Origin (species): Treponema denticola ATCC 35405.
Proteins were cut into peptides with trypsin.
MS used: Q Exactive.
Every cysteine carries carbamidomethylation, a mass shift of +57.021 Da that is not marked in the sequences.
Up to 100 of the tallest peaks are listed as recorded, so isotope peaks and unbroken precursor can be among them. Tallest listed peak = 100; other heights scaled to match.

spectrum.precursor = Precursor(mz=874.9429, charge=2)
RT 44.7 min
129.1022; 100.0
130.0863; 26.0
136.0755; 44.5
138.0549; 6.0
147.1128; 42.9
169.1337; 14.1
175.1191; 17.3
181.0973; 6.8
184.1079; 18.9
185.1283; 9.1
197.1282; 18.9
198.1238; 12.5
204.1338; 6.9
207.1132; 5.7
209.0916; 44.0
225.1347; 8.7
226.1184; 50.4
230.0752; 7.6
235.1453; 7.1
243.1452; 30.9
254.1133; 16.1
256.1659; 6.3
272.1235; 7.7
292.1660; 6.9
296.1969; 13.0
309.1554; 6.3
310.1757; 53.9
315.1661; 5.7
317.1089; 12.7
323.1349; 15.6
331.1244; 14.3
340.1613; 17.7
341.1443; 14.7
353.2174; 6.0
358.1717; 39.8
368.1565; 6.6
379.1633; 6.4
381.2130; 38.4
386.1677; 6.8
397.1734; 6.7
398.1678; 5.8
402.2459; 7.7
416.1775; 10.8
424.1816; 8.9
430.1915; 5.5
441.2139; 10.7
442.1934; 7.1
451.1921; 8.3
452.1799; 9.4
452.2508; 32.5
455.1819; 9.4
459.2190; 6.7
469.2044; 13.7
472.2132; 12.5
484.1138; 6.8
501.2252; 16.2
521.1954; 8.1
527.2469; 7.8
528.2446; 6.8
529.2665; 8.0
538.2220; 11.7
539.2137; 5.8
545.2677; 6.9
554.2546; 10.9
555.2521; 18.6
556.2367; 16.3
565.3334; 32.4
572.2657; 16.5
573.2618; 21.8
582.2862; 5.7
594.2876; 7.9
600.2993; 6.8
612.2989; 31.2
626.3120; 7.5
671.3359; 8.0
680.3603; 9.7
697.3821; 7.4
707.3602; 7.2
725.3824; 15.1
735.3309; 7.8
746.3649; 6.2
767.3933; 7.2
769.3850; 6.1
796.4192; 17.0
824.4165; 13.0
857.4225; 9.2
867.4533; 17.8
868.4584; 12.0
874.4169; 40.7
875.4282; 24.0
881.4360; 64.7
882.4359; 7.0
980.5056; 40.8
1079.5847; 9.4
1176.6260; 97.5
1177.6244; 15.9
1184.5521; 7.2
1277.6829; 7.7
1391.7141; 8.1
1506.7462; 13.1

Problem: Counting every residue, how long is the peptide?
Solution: 17 residues.

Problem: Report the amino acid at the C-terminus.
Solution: That is lysine (K).

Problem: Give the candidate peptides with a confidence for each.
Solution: NKDNTPVVGGSDLAAYK 0.99

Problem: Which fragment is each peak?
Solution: [(129.10, "y1-H2O"), (1176.63, "y12"), (881.44, "y9"), (310.18, "y2"), (226.12, "b2-NH3"), (136.08, "Imm-Y"), (147.11, "y1"), (980.51, "y10"), (358.17, "b3"), (381.21, "y3"), (452.25, "y4"), (565.33, "y5"), (243.15, "b2"), (130.09, "y1-NH3"), (573.26, "b5"), (197.13, "int(PV)"), (555.25, "b5-H2O"), (340.16, "b3-H2O"), (556.24, "b5-NH3"), (1177.62, "y12 M+1"), (341.14, "b3-NH3"), (331.12, "int(DNT)"), (169.13, "int(PV-CO)"), (1506.75, "y15"), (296.20, "int(PVV)"), (824.42, "y8"), (317.11, "int(GGSD)"), (472.21, "b4"), (680.36, "y6"), (185.13, "int(LA)"), (225.13, "b2-H2O"), (1391.71, "y14"), (1277.68, "y13"), (230.08, "int(DN)"), (767.39, "y7"), (1184.55, "b12"), (882.44, "y9 M+1"), (545.27, "a5"), (292.17, "y2-H2O"), (459.22, "int(KDNT)"), (256.17, "int(VVG)"), (769.39, "b7"), (353.22, "int(PVVG)")]

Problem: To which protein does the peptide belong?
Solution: Uncharacterized protein (TDE_2708, Q73J68), residues 341 to 357.

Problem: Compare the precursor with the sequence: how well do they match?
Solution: The calculated value is m/z 874.9443, and the resulting error is -1.6 ppm.

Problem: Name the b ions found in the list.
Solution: b2, b3, b4, b5, b7 and b12.